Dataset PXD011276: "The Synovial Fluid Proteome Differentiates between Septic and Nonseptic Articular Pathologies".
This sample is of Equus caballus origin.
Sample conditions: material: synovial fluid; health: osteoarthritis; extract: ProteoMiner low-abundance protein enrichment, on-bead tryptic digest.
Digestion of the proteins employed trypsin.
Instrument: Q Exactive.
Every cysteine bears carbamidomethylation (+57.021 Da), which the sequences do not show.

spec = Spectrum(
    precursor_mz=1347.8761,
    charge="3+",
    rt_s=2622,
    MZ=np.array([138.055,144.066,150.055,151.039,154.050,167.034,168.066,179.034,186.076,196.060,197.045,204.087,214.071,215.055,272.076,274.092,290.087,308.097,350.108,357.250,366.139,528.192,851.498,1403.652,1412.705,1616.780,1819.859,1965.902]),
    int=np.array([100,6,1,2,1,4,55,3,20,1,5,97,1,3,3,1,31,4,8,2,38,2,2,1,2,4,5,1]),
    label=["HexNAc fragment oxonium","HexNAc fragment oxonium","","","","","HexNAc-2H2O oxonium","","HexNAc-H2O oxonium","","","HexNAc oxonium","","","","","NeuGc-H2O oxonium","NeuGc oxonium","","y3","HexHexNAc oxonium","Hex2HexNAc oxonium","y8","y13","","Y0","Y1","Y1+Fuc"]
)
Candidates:
1. N[Glycan:HexNAc5Hex4Fuc1NeuGc2]VSSMCSPNSPVPIK at M+1 [strong]
Mods: an N-glycan of composition HexNAc5Hex4Fuc1NeuGc2 on N1; Explained intensity: 91%; Bond coverage: 3 of 14; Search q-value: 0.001; Protein: Ig mu chain C region (IGHM, A0A3Q2H908); Protein's organism: Equus caballus; Measured neutral mass: 4040.606 Da (M+1 peak); Residues whose order the peaks leave open: N1-V2, S3-S7, P8-V12, P13-K15